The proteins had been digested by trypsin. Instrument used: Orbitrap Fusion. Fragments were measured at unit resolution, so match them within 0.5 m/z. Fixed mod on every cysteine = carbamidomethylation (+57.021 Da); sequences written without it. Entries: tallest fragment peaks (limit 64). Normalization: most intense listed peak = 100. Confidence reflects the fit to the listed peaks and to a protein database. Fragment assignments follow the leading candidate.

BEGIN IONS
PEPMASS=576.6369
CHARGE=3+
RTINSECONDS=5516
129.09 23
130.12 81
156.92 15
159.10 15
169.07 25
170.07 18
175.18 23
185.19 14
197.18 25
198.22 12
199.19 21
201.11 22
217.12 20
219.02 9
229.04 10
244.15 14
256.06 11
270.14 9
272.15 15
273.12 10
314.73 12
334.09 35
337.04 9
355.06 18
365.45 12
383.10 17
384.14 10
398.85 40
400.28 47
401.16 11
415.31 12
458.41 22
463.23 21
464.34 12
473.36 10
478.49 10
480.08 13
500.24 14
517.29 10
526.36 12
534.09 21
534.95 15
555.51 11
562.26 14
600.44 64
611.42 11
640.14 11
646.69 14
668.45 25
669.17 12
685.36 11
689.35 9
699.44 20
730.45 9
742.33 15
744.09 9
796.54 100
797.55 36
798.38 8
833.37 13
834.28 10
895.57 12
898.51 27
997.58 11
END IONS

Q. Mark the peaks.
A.
* 175.18 = y1+
* 244.15 = a3+
* 272.15 = b3+
* 398.85 = y7++
* 400.28 = y3+
* 401.16 = y3+ isotope
* 600.44 = y5+
* 699.44 = y6+
* 796.54 = y7+
* 797.55 = y7+ isotope
* 833.37 = b8+
* 895.57 = y8+

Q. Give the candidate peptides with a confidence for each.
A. DGVFADEVVPVSIPQR
Conf.: 99%